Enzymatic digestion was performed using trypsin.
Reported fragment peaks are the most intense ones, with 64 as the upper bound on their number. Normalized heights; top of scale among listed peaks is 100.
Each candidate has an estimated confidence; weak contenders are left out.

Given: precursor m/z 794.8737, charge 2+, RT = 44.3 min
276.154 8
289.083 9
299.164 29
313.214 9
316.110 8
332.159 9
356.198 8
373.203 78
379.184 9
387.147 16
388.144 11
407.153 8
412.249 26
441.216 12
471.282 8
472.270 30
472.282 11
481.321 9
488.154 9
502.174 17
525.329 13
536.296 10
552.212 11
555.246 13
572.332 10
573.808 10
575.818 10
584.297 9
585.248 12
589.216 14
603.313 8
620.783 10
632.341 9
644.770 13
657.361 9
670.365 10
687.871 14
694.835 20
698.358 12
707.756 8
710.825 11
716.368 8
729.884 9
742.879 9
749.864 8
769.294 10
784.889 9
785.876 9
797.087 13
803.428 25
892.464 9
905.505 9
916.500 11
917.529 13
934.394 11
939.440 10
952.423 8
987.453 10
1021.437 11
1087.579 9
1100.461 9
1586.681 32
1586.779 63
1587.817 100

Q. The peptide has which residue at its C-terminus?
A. Lysine (K).

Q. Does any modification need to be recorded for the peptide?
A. None to report.

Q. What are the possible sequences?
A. AEDADGNLSLMVPEK
Confidence: 0.99

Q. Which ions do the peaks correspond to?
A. y(2) (276.154); b(3) (316.110); int(SLM) (332.159); y(3) (373.203); b(4) (387.147); y(4) (472.282); b(5) (502.174); y(5) (603.313); y(13)++ (694.835); b(8)-NH3 (769.294); prec-H2O++ (785.876); y(7) (803.428); y(8) (916.500); y(10) (1087.579); b(11)-NH3 (1100.461)